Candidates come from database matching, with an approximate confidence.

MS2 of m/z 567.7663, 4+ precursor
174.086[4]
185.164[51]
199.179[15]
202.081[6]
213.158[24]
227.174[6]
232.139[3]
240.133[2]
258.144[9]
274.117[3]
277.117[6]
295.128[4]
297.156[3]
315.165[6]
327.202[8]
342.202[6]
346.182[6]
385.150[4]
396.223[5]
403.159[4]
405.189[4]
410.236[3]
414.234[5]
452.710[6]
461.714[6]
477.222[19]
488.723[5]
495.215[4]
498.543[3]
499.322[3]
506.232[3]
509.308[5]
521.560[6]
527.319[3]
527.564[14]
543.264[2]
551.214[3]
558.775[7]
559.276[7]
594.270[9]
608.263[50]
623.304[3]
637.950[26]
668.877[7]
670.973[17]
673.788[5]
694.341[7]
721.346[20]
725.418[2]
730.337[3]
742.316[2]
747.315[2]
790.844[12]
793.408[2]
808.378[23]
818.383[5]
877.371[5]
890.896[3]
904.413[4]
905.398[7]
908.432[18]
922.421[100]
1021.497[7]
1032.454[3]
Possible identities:
  SGLVMSLPHGYDGQGPEHSSGR (confidence 90%)
PTMs: none | Chemical formula: C95H146N30O33S | Share of listed intensity explained: 18% | Backbone bonds with an ion: 9 of 21 | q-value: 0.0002
Peaks accounted for: 232.139: y2, 543.264: y5, 506.232: y10^2, 673.788: y13^2, 742.316: y14^2, 495.215: y14^3, 790.844: y15^2, 527.564: y15^3, 890.896: y17^2, 594.270: y17^3, 637.950: y18^3, 670.973: y19^3, 258.144: b3, 240.133: b3-H2O
Probably co-isolated: LVNSLMMNGR/2 at m/z 567.79, with 213.158: b2, 327.202: b3, 346.182: y3, 414.234: b4, 477.222: y4, 527.319: b5, 608.263: y5, 721.346: y6, 808.378: y7, 922.421: y8

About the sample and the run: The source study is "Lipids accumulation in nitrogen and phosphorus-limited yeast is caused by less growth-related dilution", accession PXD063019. Species in the dataset: Yarrowia lipolytica and Rhodotorula toruloides. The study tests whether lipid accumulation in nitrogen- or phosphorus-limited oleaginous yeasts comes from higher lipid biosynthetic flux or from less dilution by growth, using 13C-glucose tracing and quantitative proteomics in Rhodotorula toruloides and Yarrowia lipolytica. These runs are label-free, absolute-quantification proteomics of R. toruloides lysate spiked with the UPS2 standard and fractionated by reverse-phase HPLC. Recorded for this sample: strain: IFO0880; material: cells; method: label-free data-dependent acquisition, Orbitrap Fusion Lumos. The digest was prepared with trypsin. Fragmentation was done with HCD.